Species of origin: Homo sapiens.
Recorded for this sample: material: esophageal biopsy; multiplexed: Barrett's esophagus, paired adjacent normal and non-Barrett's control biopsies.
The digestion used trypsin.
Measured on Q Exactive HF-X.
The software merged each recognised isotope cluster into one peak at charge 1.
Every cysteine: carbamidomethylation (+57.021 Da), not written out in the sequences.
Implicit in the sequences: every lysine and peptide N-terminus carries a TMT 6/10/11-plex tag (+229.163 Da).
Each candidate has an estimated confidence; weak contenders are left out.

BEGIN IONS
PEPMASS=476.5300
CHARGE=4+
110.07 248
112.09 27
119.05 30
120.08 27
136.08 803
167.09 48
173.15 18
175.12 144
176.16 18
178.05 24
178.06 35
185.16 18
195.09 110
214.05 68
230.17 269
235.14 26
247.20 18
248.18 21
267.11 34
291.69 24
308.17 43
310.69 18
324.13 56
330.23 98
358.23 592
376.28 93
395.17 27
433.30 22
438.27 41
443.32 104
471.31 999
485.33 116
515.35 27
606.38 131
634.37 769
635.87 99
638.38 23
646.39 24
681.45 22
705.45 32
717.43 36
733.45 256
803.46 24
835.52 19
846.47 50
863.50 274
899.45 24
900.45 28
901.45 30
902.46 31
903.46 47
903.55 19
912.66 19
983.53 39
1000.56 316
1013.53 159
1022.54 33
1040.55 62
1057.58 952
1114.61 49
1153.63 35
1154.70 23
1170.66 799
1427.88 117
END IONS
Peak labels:
- 110.07: immonium H
- 112.09: immonium R-NH3
- 136.08: immonium Y
- 167.09: GH-CO internal
- 175.12: y1
- 195.09: GH internal
- 230.17: intact tag
- 267.11: HE internal
- 308.17: LGH internal
- 324.13: GHE internal
- 330.23: a1
- 358.23: b1
- 395.17: GHEA internal
- 443.32: a2
- 471.31: b2
- 515.35: y2-NH3
- 606.38: a3
- 634.37: b3
- 646.39: y3-NH3
- 705.45: a4
- 717.43: y4-NH3
- 733.45: b4
- 846.47: y5-NH3
- 863.50: y5
- 903.55: b6
- 983.53: y6-NH3
- 1000.56: y6
- 1040.55: y7-NH3
- 1057.58: y7
- 1153.63: y8-NH3
- 1170.66: y8
Candidates: {"QLYVLGHEAMKR": "99%"}
Formula: C80[13C]8H145N21[15N]2O21S
Mass error: -0.3 ppm
Explained intensity: 84%
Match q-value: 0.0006
Protein match: Ubiquitin-like modifier-activating enzyme 1 (UBA1, P22314)
Protein positions: 58-69
Taxon: Homo sapiens
Order taken from the database: E8-K11